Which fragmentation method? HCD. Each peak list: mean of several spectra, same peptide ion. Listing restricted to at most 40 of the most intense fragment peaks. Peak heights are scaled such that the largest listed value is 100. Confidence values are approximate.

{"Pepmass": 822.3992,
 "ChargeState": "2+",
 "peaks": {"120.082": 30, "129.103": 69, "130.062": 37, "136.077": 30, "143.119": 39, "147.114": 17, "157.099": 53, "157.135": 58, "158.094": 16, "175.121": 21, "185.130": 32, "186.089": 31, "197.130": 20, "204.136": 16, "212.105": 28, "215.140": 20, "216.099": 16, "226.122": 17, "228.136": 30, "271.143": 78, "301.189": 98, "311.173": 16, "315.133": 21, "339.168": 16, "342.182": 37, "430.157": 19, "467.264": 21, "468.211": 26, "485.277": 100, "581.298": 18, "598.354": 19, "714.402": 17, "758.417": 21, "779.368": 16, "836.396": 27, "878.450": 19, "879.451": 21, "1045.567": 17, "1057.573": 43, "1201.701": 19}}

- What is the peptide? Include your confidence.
  INAE(co2)DPNTFLPSPGK
P(correct): 99%

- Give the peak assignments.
  147.114 -> y1 | 204.136 -> y2 | 301.189 -> y3 | 485.277 -> y5 | 1057.573 -> y10 | 228.136 -> b2 | 129.103 -> y1-H2O | 467.264 -> y5-H2O | 339.168 -> internal-PSPG | 120.082 -> imm(F)

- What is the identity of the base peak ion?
  m/z 485.277, ion y5, the last 5 residues (PSPGK), charge 1+.

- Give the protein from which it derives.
  Biotin carboxylase (accC, P24182), residues 339 to 353.

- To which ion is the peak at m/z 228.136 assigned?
  The m/z 228.136 peak is b2, meaning the first 2 residues (IN), charge 1+.